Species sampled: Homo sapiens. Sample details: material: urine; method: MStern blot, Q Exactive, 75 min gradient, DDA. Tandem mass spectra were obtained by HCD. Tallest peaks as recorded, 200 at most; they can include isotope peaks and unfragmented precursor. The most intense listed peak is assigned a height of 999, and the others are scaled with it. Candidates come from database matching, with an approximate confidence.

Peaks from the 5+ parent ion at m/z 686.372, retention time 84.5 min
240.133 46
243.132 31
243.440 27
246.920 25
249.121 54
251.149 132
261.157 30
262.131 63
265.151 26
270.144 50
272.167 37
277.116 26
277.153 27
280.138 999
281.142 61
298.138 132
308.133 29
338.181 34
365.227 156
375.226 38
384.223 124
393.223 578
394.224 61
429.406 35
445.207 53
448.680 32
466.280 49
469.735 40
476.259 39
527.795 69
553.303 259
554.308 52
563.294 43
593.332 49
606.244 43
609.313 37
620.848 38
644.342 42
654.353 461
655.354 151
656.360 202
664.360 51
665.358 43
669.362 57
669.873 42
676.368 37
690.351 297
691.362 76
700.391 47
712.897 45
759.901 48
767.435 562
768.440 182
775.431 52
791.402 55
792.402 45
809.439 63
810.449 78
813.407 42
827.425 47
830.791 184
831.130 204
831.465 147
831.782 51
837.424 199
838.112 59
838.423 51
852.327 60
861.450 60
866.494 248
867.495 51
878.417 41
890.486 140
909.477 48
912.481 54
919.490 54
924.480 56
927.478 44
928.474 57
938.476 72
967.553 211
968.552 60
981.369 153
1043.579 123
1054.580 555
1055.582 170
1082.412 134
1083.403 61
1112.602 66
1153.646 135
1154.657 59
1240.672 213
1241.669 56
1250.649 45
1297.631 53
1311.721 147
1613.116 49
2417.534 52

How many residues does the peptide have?
Length: 32 residues.

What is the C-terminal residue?
Arginine (R).

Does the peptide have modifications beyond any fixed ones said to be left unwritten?
No, there is none to report.

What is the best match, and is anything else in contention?
  AAHLPAEFTPAVHASLDKFLASVSTVLTSKYR, 0.99

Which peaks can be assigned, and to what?
280.138 → b3
393.223 → b4
767.435 → y6
1054.580 → y9
654.353 → y5
690.351 → b7
553.303 → y4
866.494 → y7
1240.672 → y11
967.553 → y8
831.130 → y23+++ isotope
656.360 → y12++
837.424 → b8
830.791 → y23+++
768.440 → y6 isotope
1055.582 → y9 isotope
365.227 → a4
655.354 → y5 isotope
1311.721 → y12
831.465 → y23+++ 2nd isotope
1153.646 → y10
251.149 → internal HL
298.138 → internal PAE
384.223 → y6++
1043.579 → y19++
938.476 → b9
527.795 → y9++
262.131 → b3-H2O
281.142 → b3 isotope
394.224 → b4 isotope
968.552 → y8 isotope
1154.657 → y10 isotope
1241.669 → y11 isotope
249.121 → internal FT
445.207 → internal PAEF
554.308 → y4 isotope
838.423 → b8 isotope
867.495 → y7 isotope
270.144 → internal TPA
466.280 → y3
712.897 → y13++
563.294 → internal PAVHAS
469.735 → b9++
476.259 → internal PAVHA
620.848 → y11++
375.226 → y6-H2O++
338.181 → y2
261.157 → internal FL
277.153 → y4++
277.116 → internal EF